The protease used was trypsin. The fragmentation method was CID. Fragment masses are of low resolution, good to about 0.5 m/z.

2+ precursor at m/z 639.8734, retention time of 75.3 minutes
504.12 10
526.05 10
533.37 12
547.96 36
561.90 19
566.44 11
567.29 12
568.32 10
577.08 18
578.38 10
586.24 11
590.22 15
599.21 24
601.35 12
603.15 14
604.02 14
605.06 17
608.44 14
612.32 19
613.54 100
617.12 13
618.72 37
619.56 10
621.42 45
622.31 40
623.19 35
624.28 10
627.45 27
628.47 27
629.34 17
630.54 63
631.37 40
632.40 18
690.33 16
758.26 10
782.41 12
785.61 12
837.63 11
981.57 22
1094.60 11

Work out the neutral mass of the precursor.
Evaluating 2 × (m/z − 1.00728) gives 1277.732 Da.

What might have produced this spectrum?
ALLGSFLTTLSR (confidence 99%)

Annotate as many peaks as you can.
577.08 (y5+), 690.33 (y6+ +L), 981.57 (y9+ +GSF), 1094.60 (y10+ +L), 547.96 (y10++), 630.54 (precursor-H2O++)

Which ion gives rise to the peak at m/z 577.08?
m/z 577.08, ion y5+, the last 5 residues (TTLSR), charge 1+.